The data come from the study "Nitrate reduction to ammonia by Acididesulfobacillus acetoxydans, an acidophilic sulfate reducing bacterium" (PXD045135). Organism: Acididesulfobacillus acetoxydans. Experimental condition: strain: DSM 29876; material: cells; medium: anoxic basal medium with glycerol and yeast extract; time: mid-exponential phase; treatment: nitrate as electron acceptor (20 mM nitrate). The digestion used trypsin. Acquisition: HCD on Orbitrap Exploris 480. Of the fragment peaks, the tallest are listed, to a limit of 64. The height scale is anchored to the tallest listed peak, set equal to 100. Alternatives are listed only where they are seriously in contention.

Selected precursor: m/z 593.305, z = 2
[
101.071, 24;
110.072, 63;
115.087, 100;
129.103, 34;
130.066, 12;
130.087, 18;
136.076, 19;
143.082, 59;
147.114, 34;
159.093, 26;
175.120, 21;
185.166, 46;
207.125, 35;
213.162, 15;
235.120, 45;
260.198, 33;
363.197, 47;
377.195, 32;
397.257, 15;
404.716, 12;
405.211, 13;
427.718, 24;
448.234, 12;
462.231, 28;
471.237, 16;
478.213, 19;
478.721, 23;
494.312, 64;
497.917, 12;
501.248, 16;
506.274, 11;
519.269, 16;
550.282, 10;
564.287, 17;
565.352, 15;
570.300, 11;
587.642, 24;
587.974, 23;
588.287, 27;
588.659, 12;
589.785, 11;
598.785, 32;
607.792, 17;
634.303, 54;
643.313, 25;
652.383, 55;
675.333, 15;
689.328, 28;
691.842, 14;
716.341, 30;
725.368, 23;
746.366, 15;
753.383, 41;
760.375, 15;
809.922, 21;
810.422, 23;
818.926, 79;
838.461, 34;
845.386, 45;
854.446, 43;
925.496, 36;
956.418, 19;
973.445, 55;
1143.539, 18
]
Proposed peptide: VLQEQSYYR
Probability: 99%
Molecular formula: C53H80N14O17
Calculated mass: 1184.5826 Da
Bonds covered: 6 of 8
Source protein: RNA polymerase sigma factor 54 interaction domain protein (DEACI_1912, A0A8S0W332)
Species: Acididesulfobacillus acetoxydans
Order not shown by the fragments: V1-L2
Marked peaks: 101.07 immonium Q; 136.08 immonium Y; 175.12 y(1); 185.17 a(2); 213.16 b(2); 501.25 y(3); 588.29 y(4); 716.34 y(5); 845.39 y(6); 956.42 y(7)-NH3; 973.45 y(7)
Further peaks fit a co-eluting peptide: AAGYRPHTSWSAPHIK (3+), giving 143.08 b(2); 147.11 y(1); 260.20 y(2); 397.26 y(3); 494.31 y(4); 519.27 b(5); 565.35 y(5); 652.38 y(6); 753.38 b(7); 838.46 y(7); 925.50 y(8)